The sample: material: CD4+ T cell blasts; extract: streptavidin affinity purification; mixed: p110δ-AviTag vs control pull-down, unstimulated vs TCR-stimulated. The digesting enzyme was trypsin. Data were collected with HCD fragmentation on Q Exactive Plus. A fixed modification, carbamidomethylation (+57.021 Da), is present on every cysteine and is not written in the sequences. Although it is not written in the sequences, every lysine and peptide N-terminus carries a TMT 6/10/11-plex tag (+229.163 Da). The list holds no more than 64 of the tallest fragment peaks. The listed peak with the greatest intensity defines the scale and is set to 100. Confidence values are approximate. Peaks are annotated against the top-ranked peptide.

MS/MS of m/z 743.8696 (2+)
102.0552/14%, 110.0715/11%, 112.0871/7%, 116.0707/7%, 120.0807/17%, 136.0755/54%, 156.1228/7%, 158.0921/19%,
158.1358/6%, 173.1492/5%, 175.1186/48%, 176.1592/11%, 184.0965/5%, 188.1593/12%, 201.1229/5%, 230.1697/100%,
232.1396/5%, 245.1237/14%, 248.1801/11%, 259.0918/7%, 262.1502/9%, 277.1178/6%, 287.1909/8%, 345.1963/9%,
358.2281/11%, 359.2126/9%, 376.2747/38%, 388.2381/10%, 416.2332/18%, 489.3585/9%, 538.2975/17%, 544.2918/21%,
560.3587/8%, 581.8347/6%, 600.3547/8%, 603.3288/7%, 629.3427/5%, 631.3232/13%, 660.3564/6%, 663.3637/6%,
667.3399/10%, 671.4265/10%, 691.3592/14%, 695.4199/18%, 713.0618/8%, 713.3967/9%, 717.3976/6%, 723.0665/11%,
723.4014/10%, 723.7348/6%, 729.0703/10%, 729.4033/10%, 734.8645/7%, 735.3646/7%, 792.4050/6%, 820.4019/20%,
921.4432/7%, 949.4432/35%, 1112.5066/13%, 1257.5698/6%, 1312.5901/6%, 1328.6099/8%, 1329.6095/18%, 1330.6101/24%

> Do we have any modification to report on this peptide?
No, none to report.

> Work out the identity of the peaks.
102.0552 (E immonium), 112.0871 (R-NH3 immonium), 120.0807 (F immonium), 136.0755 (Y immonium), 158.0921 (y1-NH3), 175.1186 (y1), 230.1697 (tag ion), 245.1237 (y2-NH3), 262.1502 (y2), 287.1909 (b1), 388.2381 (a2), 416.2332 (b2), 538.2975 (y4), 544.2918 (b3), 663.3637 (a4), 667.3399 (y5), 691.3592 (b4), 734.8645 (prec-H2O++), 735.3646 (prec-NH3++), 792.4050 (a5), 820.4019 (b5), 921.4432 (a6), 949.4432 (b6), 1112.5066 (b7)

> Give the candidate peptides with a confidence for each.
GEQFEEYLSR - 99%

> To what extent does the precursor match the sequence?
Against the calculated m/z of 743.8724, the error is -3.8 ppm.

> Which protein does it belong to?
Kelch domain-containing protein 4 (Klhdc4, Q921I2), residues 529 to 538.